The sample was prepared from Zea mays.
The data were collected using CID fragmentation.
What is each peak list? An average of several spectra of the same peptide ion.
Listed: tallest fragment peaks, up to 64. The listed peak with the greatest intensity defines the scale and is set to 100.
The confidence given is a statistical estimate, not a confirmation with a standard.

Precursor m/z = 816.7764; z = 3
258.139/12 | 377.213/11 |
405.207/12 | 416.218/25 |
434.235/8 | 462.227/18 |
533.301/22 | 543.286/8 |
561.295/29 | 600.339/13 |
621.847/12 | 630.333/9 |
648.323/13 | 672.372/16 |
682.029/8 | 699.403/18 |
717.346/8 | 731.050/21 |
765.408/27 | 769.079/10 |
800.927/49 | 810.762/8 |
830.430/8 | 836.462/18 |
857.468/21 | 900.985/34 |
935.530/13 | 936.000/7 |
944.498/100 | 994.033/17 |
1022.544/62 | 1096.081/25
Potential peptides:
#1 SGLFGVSSLAWTGHLVHVAIPGSR [secure, 99%]
Chemical formula: C112H174N32O30
Intensity explained: 95%
Order not fixed by the main ion series: S1-L3, G13-L15, A19-I20, P21-R24
Annotated peaks: 258.139 -> b3, 377.213 -> a4, 405.207 -> b4, 416.218 -> y4, 434.235 -> a5, 462.227 -> b5, 533.301 -> a6, 543.286 -> b6-H2O, 561.295 -> b6, 600.339 -> y6, 621.847 -> y12++, 648.323 -> b7, 672.372 -> y13++, 699.403 -> y7, 717.346 -> b8-H2O, 731.050 -> y21+++, 765.408 -> y14++, 800.927 -> y15++, 810.762 -> parent-H2O+++, 830.430 -> b9-H2O, 836.462 -> y8, 857.468 -> y16++, 900.985 -> y17++, 935.530 -> y9, 944.498 -> y18++, 994.033 -> y19++, 1022.544 -> y20++, 1096.081 -> y21++